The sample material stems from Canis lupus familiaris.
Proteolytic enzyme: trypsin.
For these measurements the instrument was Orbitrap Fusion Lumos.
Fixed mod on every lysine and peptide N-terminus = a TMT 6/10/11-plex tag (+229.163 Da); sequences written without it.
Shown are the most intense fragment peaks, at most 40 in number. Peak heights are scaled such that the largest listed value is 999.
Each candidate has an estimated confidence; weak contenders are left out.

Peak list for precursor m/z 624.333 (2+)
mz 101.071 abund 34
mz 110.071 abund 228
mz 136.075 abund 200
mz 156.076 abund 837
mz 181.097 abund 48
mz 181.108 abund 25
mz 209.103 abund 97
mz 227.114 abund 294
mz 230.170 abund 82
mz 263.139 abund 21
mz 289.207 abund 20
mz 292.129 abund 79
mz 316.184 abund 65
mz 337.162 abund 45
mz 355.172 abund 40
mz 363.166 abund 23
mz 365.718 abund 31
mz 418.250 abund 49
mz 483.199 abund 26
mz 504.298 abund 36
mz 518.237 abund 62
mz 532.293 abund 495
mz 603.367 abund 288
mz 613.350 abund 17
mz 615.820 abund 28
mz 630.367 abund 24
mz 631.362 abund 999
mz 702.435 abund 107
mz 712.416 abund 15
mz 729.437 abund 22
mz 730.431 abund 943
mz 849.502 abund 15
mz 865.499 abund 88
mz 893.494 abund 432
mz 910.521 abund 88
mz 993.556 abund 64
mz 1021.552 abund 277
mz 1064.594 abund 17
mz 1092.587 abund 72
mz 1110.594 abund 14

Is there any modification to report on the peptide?
Negative.

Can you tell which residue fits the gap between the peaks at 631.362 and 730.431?
Between the peaks lies a gap of 99.069, matching valine (V), for which the residue mass is 99.068.

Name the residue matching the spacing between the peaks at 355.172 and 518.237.
They sit 163.065 apart, and that matches tyrosine (Y) (residue mass 163.063).

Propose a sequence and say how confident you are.
STNVVYQAH
Match confidence: almost certain

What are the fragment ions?
| m/z | ion |
|---|---|
| 156.076 | y1 |
| 227.114 | y2 |
| 355.172 | y3 |
| 518.237 | y4 |
| 418.250 | b2 |
| 532.293 | b3 |
| 631.362 | b4 |
| 730.431 | b5 |
| 893.494 | b6 |
| 1021.552 | b7 |
| 1092.587 | b8 |
| 209.103 | y2-H2O |
| 337.162 | y3-H2O |
| 613.350 | b4-H2O |
| 712.416 | b5-H2O |
| 289.207 | a1 |
| 504.298 | a3 |
| 603.367 | a4 |
| 702.435 | a5 |
| 865.499 | a6 |
| 993.556 | a7 |
| 1064.594 | a8 |
| 615.820 | prec-NH3++ |
| 263.139 | int VY |
| 292.129 | int YQ |
| 363.166 | int YQA |
| 101.071 | imm(Q) |
| 110.071 | imm(H) |
| 136.075 | imm(Y) |
| 230.170 | intact tag |

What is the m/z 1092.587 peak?
You are looking at b8 at m/z 1092.587, which corresponds to the first 8 residues (STNVVYQA), charge 1+.

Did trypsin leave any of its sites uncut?
None were missed.